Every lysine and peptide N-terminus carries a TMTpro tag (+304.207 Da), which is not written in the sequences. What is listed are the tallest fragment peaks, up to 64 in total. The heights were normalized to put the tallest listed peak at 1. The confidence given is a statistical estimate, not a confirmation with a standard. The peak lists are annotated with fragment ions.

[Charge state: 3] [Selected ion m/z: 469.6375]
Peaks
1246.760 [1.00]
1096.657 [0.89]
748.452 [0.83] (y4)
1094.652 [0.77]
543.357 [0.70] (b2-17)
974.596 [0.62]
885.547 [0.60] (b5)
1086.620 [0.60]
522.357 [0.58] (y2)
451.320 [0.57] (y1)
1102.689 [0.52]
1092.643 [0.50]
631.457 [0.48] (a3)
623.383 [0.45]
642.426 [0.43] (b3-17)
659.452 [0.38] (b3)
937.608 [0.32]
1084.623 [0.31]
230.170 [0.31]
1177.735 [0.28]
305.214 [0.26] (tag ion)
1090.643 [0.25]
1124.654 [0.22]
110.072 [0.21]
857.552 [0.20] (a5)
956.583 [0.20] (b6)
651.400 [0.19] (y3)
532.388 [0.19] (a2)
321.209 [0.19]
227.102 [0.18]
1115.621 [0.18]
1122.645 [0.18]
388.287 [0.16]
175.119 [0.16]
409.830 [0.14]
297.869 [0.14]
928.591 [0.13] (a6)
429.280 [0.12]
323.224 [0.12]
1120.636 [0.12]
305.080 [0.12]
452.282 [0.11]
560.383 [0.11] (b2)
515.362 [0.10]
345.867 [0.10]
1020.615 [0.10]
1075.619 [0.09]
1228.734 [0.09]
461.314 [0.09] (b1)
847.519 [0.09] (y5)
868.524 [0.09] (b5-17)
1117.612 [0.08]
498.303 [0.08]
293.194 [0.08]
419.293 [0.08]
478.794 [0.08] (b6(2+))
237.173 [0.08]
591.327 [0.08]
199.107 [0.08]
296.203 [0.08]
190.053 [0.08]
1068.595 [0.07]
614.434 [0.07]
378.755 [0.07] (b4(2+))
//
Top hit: RVVPEAK, probability 99%
Modified residues: only the fixed ones
Molecular formula: C51[13C]14H113N13[15N]4O16
Matched intensity: 37%
Bond coverage: 6 of 6
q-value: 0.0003
Source protein: Titin (Ttn, A2ASS6)
Protein positions: 10749-10755
Organism: Mus musculus
Precursor neutral mass: 1405.891 Da

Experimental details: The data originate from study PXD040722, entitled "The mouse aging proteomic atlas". Sample: Mus musculus. Recorded for this sample: strain: C57BL/6J; genotype: wild type; mixed in run: ages 6, 15, 24 and 30 months. The sample was digested using trypsin. Mass spectrometer: Orbitrap Fusion Lumos.